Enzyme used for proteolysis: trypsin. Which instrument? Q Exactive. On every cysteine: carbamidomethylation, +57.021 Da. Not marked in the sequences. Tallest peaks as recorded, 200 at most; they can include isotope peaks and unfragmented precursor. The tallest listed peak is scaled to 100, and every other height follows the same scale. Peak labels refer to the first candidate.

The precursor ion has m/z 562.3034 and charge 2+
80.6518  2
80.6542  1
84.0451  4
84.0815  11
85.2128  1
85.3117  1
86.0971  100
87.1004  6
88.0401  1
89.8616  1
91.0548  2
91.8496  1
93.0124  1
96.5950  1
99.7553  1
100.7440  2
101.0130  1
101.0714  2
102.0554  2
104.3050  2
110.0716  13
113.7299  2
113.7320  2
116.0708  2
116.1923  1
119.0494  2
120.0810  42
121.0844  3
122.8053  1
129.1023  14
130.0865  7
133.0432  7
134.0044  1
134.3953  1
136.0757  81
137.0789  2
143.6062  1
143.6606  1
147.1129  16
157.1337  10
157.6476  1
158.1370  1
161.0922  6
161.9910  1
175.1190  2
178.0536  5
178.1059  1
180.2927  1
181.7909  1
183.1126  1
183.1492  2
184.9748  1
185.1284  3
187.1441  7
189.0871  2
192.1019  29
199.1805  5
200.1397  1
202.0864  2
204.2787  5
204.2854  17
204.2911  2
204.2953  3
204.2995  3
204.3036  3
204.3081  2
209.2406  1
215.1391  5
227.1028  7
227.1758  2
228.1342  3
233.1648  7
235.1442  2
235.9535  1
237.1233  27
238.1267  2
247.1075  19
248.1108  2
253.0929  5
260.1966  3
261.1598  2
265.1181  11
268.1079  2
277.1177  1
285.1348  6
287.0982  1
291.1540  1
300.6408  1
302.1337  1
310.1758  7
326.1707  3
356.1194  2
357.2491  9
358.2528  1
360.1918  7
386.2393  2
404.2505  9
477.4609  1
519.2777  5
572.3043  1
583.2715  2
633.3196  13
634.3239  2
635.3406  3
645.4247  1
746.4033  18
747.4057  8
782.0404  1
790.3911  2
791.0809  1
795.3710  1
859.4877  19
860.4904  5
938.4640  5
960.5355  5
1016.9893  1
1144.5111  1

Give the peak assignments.
imm K-NH3 = 84.0815; imm L/I = 86.0971; imm L/I M+1 = 87.1004; imm D = 88.0401; y1-H2O = 129.1023; y1-NH3 = 130.0865; imm Y = 136.0757; imm Y M+1 = 137.0789; y1 = 147.1129; int(TL-CO) = 187.1441; int(LL-CO) = 199.1805; int(LN-CO) = 200.1397; int(TL) = 215.1391; int(LL) = 227.1758; int(LN) = 228.1342; a2 = 237.1233; a2 M+1 = 238.1267; b2-H2O = 247.1075; b2-H2O M+1 = 248.1108; y2 = 260.1966; b2 = 265.1181; int(NDG) = 287.0982; b3-H2O = 360.1918; y4-H2O = 386.2393; y4 = 404.2505; y5 = 519.2777; y6 = 633.3196; y6 M+1 = 634.3239; y7 = 746.4033; y7 M+1 = 747.4057; y8 = 859.4877; y8 M+1 = 860.4904; y9 = 960.5355

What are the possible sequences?
YTLLNDGSLK
Confidence: secure, 99%

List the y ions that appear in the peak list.
y1, y2, y4, y5, y6, y7, y8 and y9.

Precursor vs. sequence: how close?
Calculated m/z 562.3033 implies an error of +0.1 ppm.